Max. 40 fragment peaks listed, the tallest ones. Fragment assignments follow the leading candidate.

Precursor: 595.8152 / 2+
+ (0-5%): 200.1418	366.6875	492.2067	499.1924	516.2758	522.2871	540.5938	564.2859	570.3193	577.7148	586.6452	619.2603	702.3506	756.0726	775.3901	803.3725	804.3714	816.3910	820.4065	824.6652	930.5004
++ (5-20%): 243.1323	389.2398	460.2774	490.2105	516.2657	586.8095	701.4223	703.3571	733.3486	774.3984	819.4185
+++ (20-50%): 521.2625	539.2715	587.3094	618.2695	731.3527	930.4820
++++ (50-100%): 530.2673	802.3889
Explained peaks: 389.2398 [y(3)]; 460.2774 [y(4)]; 701.4223 [y(6)]; 490.2105 [b(4)]; 618.2695 [b(5)]; 731.3527 [b(6)]; 802.3889 [b(7)]; 930.4820 [b(8)]; 530.2673 [b(9)(2+)]; 243.1323 [y(2)-H2O]; 521.2625 [b(9)-H2O(2+)]; 703.3571 [a(6)]; 774.3984 [a(7)]; 586.8095 [p-H2O(2+)]; 200.1418 [internal AK]; 587.3094 [p-H2O(2+)+i]
Interpretation: SRMDQLAKEL
Confidence in the match: near certain
Chemical formula: C49H87N15O17S
Matched intensity: 80%
Bonds covered: 6 of 9
Protein match: Chromogranin-A (Chga, P26339)
Protein positions: 359-368
Protein's organism: Mus musculus
Stretches of unproven order: S1-D4

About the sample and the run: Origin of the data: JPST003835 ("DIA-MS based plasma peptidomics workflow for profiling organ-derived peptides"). The analysed material came from Mus musculus. The sample: material: pancreas; extract: endogenous peptide extract. Keep in mind that nobody digested this sample with a protease before measuring it. Tandem mass spectra were obtained on timsTOF HT.